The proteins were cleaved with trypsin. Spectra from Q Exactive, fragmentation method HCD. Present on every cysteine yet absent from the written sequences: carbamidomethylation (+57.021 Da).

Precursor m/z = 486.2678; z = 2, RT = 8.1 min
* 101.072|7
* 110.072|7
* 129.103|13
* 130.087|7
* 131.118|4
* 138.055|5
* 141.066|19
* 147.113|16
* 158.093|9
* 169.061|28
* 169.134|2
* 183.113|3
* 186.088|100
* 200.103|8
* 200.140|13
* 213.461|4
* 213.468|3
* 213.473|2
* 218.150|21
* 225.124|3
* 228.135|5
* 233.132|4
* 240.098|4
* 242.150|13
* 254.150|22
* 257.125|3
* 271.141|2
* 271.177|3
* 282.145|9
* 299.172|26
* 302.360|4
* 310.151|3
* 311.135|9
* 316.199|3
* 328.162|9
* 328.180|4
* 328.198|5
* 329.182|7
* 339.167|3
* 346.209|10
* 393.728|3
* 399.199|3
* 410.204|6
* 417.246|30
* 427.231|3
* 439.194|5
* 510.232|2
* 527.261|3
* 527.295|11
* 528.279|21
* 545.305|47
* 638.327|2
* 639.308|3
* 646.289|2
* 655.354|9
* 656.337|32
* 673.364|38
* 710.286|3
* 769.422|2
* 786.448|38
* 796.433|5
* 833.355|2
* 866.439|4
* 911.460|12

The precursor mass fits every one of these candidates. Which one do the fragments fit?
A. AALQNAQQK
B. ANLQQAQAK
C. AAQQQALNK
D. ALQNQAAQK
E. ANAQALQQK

Candidate B. Matched b and y ions per candidate: 1 for A, 11 for B, 4 for C, 5 for D and 5 for E.

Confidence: 0.99
Assigned peaks: 186.088: b2 | 545.305: y5 | 786.448: y7 | 673.364: y6 | 656.337: y6-17 | 417.246: y4 | 169.061: b2-17 | 299.172: b3 | 528.279: y5-17 | 218.150: y2 | 147.113: y1 | 200.140: y2-18 | 242.150: int. LQ | 129.103: y1-18 | 346.209: y3 | 282.145: b3-17 | 328.162: int. QQA | 158.093: a2 | 200.103: int. QA | 329.182: y3-17 | 101.072: Q immonium | 130.087: y1-17 | 410.204: b4-17 | 328.198: y3-18 | 228.135: int. NL | 399.199: int. QAQA | 271.177: a3 | 257.125: int. QQ | 427.231: b4 | 393.728: y7^2+ | 271.141: int. AQA | 769.422: y7-17